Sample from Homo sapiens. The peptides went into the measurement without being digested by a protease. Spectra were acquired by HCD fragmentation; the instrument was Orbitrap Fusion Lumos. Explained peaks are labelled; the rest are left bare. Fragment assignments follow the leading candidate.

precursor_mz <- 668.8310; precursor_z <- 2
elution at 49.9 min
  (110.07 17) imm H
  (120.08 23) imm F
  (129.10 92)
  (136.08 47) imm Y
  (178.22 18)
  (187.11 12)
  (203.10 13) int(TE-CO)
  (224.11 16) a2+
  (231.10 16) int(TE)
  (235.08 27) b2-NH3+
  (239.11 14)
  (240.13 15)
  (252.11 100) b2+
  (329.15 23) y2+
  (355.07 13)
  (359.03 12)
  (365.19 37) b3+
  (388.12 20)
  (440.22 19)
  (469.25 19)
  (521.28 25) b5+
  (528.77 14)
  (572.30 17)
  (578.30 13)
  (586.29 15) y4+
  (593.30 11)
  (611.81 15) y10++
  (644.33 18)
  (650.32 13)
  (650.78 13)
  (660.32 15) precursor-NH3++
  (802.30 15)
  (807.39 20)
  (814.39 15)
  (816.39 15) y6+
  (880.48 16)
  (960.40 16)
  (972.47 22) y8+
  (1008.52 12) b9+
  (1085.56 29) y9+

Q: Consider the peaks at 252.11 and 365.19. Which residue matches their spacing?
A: gap=113.08; residue=leucine or isoleucine (L/I); residue mass=113.08

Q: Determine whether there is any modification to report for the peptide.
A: No, there is none to report.

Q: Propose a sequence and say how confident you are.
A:
#1 NHLGVTEKEYF	0.99

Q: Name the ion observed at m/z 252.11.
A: That's b2+ at m/z 252.11, in other words the first 2 residues (NH), charge 1+.

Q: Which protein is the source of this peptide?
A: Tyrosine-protein phosphatase non-receptor type 3 (PTPN3, P26045), residues 60 to 70.

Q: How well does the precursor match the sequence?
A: theoretical_mz=668.8302; error=+1.1 ppm.